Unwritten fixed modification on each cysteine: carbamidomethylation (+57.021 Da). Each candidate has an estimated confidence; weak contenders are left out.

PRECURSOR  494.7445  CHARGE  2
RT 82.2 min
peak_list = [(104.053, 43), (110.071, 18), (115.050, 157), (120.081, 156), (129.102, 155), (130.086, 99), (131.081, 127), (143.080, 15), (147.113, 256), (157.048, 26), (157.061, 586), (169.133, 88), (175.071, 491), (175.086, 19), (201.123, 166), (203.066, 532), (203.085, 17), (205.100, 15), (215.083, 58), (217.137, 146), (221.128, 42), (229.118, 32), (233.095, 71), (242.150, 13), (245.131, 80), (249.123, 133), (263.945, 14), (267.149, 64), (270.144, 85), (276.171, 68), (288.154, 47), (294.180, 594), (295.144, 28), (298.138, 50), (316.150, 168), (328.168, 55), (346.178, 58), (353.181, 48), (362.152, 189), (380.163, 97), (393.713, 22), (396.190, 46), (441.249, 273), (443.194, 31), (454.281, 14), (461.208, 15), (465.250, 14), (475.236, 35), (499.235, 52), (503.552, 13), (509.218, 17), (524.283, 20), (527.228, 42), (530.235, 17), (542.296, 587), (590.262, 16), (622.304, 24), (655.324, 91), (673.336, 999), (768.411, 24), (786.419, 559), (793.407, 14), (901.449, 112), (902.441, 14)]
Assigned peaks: 147.113 is y1, 294.180 is y2, 441.249 is y3, 542.296 is y4, 673.336 is y5, 786.419 is y6, 393.713 is y6(2+), 901.449 is y7, 203.066 is b2, 316.150 is b3, 129.102 is y1-18, 130.086 is y1-17, 276.171 is y2-18, 524.283 is y4-18, 655.324 is y5-18, 328.168 is y5-18(2+), 768.411 is y6-18, 298.138 is b3-18, 175.071 is a2, 288.154 is a3, 201.123 is DI-28 internal, 205.100 is MT-28 internal, 215.083 is MT-18 internal, 217.137 is IM-28 internal, 221.128 is TF-28 internal, 229.118 is DI internal, 233.095 is MT internal, 245.131 is IM internal, 249.123 is TF internal, 267.149 is FF-28 internal, 295.144 is FF internal, 346.178 is IMT internal, 362.152 is MTF-18 internal, 380.163 is MTF internal, 396.190 is TFF internal, 461.208 is DIMT internal, 527.228 is MTFF internal, 104.053 is imm M, 120.081 is imm F
Match: SDIMTFFK
Conf.: 0.99
Precursor mass error: +0.9 ppm; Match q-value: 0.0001; Residues whose order the peaks leave open: none

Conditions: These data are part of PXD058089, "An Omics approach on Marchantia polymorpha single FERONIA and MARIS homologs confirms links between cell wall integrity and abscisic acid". Species of origin: Marchantia polymorpha. The sample: run type: fraction series; material: thallus with rhizoids; pooled conditions: Tak-1, Tak-2, Mpfer-1, Mpmri-1; extract: strong cation exchange fractionation; fraction: SCX fraction 7. The sample was digested using trypsin. Fragmentation: HCD; instrument: Q Exactive Plus.